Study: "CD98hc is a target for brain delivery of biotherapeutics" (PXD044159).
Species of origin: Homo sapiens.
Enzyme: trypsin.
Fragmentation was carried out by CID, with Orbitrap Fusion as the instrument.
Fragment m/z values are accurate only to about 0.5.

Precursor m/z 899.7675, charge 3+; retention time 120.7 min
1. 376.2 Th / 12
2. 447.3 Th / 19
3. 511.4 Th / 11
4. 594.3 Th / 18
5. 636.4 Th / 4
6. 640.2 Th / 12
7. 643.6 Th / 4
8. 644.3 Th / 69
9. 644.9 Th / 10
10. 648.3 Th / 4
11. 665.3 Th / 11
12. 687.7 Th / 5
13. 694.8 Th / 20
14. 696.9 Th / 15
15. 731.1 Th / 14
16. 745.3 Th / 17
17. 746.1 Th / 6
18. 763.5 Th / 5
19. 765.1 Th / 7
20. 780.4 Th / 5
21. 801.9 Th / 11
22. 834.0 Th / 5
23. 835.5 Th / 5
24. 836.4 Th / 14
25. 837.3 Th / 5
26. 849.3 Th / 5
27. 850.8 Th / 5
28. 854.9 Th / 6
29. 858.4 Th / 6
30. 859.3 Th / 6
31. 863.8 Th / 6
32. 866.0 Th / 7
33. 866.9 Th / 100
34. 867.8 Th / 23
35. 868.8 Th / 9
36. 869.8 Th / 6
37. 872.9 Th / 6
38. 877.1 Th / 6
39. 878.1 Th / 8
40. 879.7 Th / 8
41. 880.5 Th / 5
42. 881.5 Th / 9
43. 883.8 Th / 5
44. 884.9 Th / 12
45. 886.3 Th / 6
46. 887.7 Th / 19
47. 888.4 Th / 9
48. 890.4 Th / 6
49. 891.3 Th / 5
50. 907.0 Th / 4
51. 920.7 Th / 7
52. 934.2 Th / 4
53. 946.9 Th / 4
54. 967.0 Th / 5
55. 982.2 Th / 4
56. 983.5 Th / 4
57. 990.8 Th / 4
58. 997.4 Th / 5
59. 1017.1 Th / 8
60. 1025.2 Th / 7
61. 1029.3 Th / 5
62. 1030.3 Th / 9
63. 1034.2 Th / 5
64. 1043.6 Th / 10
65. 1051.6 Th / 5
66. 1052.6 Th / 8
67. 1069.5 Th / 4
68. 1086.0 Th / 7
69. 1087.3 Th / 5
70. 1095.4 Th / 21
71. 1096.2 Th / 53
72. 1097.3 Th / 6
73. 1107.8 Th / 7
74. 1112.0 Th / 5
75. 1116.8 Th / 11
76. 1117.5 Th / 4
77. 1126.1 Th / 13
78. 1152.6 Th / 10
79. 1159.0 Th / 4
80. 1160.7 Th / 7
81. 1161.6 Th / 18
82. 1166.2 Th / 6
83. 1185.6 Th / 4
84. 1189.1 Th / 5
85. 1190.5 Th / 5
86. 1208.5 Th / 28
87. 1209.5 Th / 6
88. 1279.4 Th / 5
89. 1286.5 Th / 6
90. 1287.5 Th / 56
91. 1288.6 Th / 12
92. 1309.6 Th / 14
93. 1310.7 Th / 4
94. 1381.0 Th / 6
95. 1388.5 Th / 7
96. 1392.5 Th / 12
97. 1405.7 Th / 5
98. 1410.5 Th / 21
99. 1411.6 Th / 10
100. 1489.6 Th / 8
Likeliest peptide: LHFSC(+57.02)SSYLITTPC(+57.02)YSDAFAK(+229.16) (confidence 99%)
Formula: C119[13C]4H182N27[15N]O36S2 | Precursor error: -0.4 ppm | Intensity explained: 42% | Bonds covered: 11 of 20 | Protein: AP-3 complex subunit delta-1 (AP3D1, O14617) | Protein positions: 1040-1060 | Organism: Homo sapiens | Neutral mass: 2696.281 Da
Peaks accounted for: y1 = 376.2, y2 = 447.3, y3 = 594.3, y9++ = 644.3, y4-NH3 = 648.3, y4 = 665.3, y10++ = 694.8, b12-H2O++ = 696.9, y11++ or b13-H2O++ = 745.3, y5 = 780.4, y12++ = 801.9, y13++ = 858.4, y15++ = 983.5, b17++ = 1017.1, b18-H2O++ = 1043.6, b18++ = 1052.6, b9 = 1095.4, b19++ = 1126.1, b20-H2O++ = 1152.6, b20++ = 1161.6, b10 = 1208.5, b10 M+1 = 1209.5, y9 = 1287.5, y9 M+1 = 1288.6, b11 = 1309.6, b11 M+1 = 1310.7, b12 = 1410.5, b12 M+1 = 1411.6